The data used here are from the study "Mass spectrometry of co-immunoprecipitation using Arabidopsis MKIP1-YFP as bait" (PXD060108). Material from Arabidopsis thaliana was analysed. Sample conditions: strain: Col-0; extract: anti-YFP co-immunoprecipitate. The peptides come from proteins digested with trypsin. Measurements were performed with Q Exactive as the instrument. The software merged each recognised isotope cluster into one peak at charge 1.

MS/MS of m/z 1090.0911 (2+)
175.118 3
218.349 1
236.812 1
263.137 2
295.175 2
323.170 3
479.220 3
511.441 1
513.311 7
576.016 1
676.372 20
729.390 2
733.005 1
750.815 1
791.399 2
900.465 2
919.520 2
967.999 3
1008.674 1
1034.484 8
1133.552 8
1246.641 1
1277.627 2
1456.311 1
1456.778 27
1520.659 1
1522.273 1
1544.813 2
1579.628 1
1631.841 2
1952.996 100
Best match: LLPGPASSPLLVQDDYPQIR
Match probability: 90%
Monoisotopic mass: 2178.1685 Da; Precursor error: -0.4 ppm; Intensity explained: 85%; Bond coverage: 9 of 19; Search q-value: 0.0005; Measured neutral mass: 2178.168 Da; Residues the ladder does not order: P3-S8, P9-L10, Q13-D14, P17-I19
Annotated peaks:
* 1953.00 = y18
* 1456.78 = y12
* 676.37 = y5
* 1034.48 = y8
* 1133.55 = y9
* 513.31 = y4
* 175.12 = y1
* 323.17 = int PGPA
* 968.00 = y18-H2O^2
* 791.40 = y6
* 1246.64 = y10